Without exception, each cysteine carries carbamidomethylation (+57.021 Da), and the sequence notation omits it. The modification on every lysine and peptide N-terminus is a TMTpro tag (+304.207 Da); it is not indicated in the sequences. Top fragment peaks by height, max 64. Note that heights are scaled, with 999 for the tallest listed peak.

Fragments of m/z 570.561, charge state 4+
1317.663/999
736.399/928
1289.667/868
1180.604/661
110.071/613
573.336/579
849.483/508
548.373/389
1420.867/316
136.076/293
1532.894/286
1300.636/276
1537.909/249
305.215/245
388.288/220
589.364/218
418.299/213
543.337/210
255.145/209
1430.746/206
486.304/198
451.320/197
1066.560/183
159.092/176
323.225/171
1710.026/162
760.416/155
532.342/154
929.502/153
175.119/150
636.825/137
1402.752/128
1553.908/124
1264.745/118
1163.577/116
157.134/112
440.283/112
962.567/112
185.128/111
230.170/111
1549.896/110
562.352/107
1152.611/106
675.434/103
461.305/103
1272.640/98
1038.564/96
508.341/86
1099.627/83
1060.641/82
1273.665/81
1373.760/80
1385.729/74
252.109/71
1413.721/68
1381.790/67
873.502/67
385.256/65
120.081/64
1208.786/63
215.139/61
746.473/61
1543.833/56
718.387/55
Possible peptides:
  LNGPQDHNHLLYSTIPR | confident
Calculated mass: 2278.2143 Da; Intensity explained: 66%; Cleavages seen: 13 of 16; From protein: Catenin delta 1 (Ctnnd1, A0ABK0LIE1); Observed mass: 2278.215 Da; Residues whose order the peaks leave open: P4-D6, I15-P16
Peaks accounted for:
1317.663/999 <b9>
736.399/928 <y6>
1289.667/868 <a9>
1180.604/661 <b8>
110.071/613 <imm. H>
573.336/579 <y5>
849.483/508 <y7>
548.373/389 <unknown>
1420.867/316 <unknown>
136.076/293 <imm. Y>
1532.894/286 <unknown>
1300.636/276 <b9-NH3>
1537.909/249 <unknown>
305.215/245 <cleaved tag>
388.288/220 <unknown>
589.364/218 <b3>
418.299/213 <b1>
543.337/210 <unknown>
255.145/209 <y2-NH3>
1430.746/206 <b10>
486.304/198 <y4>
451.320/197 <unknown>
1066.560/183 <b7>
159.092/176 <unknown>
323.225/171 <unknown>
1710.026/162 <unknown>
760.416/155 <prec 3+>
532.342/154 <b2>
929.502/153 <b6>
175.119/150 <y1>
636.825/137 <unknown>
1402.752/128 <a10>
1553.908/124 <unknown>
1264.745/118 <unknown>
1163.577/116 <b8-NH3>
157.134/112 <unknown>
440.283/112 <unknown>
962.567/112 <y8>
185.128/111 <unknown>
230.170/111 <unknown>
1549.896/110 <unknown>
562.352/107 <unknown>
1152.611/106 <a8>
675.434/103 <unknown>
461.305/103 <unknown>
1272.640/98 <unknown>
1038.564/96 <a7>
508.341/86 <unknown>
1099.627/83 <y9>
1060.641/82 <unknown>
1273.665/81 <unknown>
1373.760/80 <unknown>
1385.729/74 <unknown>
252.109/71 <int(HN)>
1413.721/68 <b10-NH3>
1381.790/67 <unknown>
873.502/67 <unknown>
385.256/65 <y3>
120.081/64 <unknown>
1208.786/63 <unknown>
215.139/61 <int(TI)>
746.473/61 <unknown>
1543.833/56 <b11>
718.387/55 <y6-H2O>

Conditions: The sample derives from Rattus norvegicus. The sample: material: hippocampus; time: young adult (8 weeks old at start); tmt mix: ethanol gavage and water gavage rats; fraction: 6. The digestion used trypsin. Acquisition was done on Q Exactive HF.